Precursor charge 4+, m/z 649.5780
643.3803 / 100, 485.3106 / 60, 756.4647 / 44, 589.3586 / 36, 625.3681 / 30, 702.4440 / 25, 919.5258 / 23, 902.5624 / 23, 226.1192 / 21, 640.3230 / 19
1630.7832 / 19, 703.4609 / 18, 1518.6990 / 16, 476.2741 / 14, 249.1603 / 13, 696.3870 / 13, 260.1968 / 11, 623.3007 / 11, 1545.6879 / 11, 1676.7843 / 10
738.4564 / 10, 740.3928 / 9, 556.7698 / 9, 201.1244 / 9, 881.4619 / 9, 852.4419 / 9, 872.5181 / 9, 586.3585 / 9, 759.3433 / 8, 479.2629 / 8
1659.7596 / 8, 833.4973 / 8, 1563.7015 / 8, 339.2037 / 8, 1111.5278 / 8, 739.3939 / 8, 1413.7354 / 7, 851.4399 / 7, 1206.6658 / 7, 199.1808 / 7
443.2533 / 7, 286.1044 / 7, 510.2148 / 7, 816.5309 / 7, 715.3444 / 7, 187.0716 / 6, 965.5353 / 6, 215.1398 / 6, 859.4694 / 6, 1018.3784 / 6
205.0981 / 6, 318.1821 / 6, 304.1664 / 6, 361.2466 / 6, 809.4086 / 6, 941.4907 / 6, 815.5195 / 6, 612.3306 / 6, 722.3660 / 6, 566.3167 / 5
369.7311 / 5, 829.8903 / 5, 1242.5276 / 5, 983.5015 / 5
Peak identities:
260.1968	y_2
485.3106	y_4
586.3585	y_5
643.3803	y_6
756.4647	y_7
919.5258	y_8
187.0716	b_2
1563.7015	b_14
1676.7843	b_15
625.3681	y_6-18
738.4564	y_7-18
369.7311	y_7-18^2
1242.5276	b_11-18
1545.6879	b_14-18
1659.7596	b_15-17
829.8903	b_15-18^2
205.0981	internal GF
226.1192	internal PQ
304.1664	internal VGF
318.1821	internal GFL
339.2037	internal PQL
Candidate sequences: {"EGFSC[Carbamidomethyl]GEHDKIVGFLYLGTPQLK": "90%"}
PTMs: carbamidomethylation on C5; Formula: C118H179N29O35S; Monoisotopic mass: 2594.2839 Da; Precursor error: -0.4 ppm; Bond coverage: 8 of 22; Neutral mass: 2594.283 Da; Stretches of unproven order: E1-G2, F3-F14, P20-Q21, L22-K23

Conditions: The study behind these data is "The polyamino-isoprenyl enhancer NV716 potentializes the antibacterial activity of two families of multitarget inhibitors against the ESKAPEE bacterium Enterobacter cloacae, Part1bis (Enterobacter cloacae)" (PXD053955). In terms of species, the sample is from Enterobacter cloacae. Experimental condition: strain: ATCC 23355; material: cell lysate; extract: streptavidin enrichment of click-labelled proteins. The protein sample was treated with trypsin for digestion. Instrument: Q Exactive Plus. Peaks come from MaxQuant's processed lists, in which most multiply charged fragments are given as 1+.